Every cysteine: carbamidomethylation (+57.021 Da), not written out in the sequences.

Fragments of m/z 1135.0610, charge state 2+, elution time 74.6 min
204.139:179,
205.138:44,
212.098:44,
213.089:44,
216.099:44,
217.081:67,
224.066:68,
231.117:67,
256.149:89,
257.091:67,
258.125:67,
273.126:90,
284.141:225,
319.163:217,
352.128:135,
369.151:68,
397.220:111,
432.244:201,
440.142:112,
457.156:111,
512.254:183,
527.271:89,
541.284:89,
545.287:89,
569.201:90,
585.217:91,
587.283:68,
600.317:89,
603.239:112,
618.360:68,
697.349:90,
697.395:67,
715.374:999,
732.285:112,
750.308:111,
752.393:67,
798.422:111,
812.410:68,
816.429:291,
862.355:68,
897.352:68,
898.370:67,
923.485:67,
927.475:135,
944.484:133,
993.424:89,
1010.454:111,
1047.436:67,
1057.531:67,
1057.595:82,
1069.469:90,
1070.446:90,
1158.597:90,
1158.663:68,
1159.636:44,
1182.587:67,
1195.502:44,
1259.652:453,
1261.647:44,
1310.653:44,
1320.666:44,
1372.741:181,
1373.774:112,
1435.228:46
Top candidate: DTNGSQFFITTIQTPWLDGK (very high, 99%)
Formula: C103H153N25O33
Theoretical neutral mass: 2268.1063 Da
Matched intensity: 54%
Bond coverage: 11 of 19
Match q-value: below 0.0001
Protein's organism: Oncorhynchus mykiss
Order taken from the database: D1-T2, N3-Q6, T11-I12, P15-W16, D18-K20
Fragment assignments:
204.139:179 unassigned,
205.138:44 unassigned,
212.098:44 unassigned,
213.089:44 unassigned,
216.099:44 int TN,
217.081:67 b2,
224.066:68 unassigned,
231.117:67 unassigned,
256.149:89 unassigned,
257.091:67 unassigned,
258.125:67 unassigned,
273.126:90 unassigned,
284.141:225 int PW,
319.163:217 y3,
352.128:135 unassigned,
369.151:68 unassigned,
397.220:111 int PWL,
432.244:201 y4,
440.142:112 unassigned,
457.156:111 unassigned,
512.254:183 unassigned,
527.271:89 unassigned,
541.284:89 unassigned,
545.287:89 unassigned,
569.201:90 unassigned,
585.217:91 b6-H2O,
587.283:68 unassigned,
600.317:89 y5-H2O,
603.239:112 b6,
618.360:68 unassigned,
697.349:90 unassigned,
697.395:67 unassigned,
715.374:999 y6,
732.285:112 b7-H2O,
750.308:111 b7,
752.393:67 unassigned,
798.422:111 y7-H2O,
812.410:68 unassigned,
816.429:291 y7,
862.355:68 unassigned,
897.352:68 unassigned,
898.370:67 unassigned,
923.485:67 unassigned,
927.475:135 y8-NH3,
944.484:133 y8,
993.424:89 b9-NH3,
1010.454:111 b9,
1047.436:67 unassigned,
1057.531:67 unassigned,
1057.595:82 unassigned,
1069.469:90 unassigned,
1070.446:90 unassigned,
1158.597:90 y10,
1158.663:68 unassigned,
1159.636:44 unassigned,
1182.587:67 unassigned,
1195.502:44 unassigned,
1259.652:453 y11,
1261.647:44 unassigned,
1310.653:44 unassigned,
1320.666:44 unassigned,
1372.741:181 y12,
1373.774:112 unassigned,
1435.228:46 unassigned

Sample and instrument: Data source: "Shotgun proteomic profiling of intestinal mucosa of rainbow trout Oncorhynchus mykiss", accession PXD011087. Material from Oncorhynchus mykiss was analysed. Experimental condition: material: posterior intestinal mucosa; treatment: mock exposure (sterile tryptic soya broth); time: 3 days post exposure; extract: FASP tryptic digest. Enzymatic digestion was performed using trypsin. Mass spectrometer: TripleTOF 5600.